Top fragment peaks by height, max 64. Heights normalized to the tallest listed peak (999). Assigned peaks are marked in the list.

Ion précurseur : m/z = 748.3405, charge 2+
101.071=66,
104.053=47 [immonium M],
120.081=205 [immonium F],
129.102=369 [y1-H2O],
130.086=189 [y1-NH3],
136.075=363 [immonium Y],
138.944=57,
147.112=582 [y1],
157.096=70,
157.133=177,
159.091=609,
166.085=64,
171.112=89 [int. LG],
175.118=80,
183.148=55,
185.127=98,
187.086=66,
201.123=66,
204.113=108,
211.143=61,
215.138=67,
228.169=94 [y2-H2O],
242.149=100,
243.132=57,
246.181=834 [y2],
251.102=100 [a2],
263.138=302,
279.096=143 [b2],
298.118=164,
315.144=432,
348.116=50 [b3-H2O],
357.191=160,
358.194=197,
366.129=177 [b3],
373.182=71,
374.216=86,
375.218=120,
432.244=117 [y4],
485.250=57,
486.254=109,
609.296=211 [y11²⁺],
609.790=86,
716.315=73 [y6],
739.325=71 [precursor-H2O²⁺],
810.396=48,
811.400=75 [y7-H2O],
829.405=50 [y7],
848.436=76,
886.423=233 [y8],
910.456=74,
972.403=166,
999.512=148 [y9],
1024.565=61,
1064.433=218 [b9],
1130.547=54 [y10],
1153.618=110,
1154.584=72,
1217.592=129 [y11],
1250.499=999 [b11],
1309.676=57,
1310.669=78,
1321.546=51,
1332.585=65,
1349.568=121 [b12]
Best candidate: YDSMLGIFDADVK with a sodium ion in place of a proton (+21.982 Da); the site is not settled (confidence 90%)

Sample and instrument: Species of origin: Marchantia polymorpha. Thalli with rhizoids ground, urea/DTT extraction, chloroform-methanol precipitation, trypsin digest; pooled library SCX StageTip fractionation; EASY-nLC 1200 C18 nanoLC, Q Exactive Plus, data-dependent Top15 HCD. Sample conditions: run type: fraction series; material: thallus with rhizoids; pooled conditions: Tak-1, Tak-2, Mpfer-1, Mpmri-1; extract: strong cation exchange fractionation; fraction: SCX fraction 7. The proteins were cleaved with trypsin. Note that the data were acquired on Q Exactive Plus with HCD fragmentation.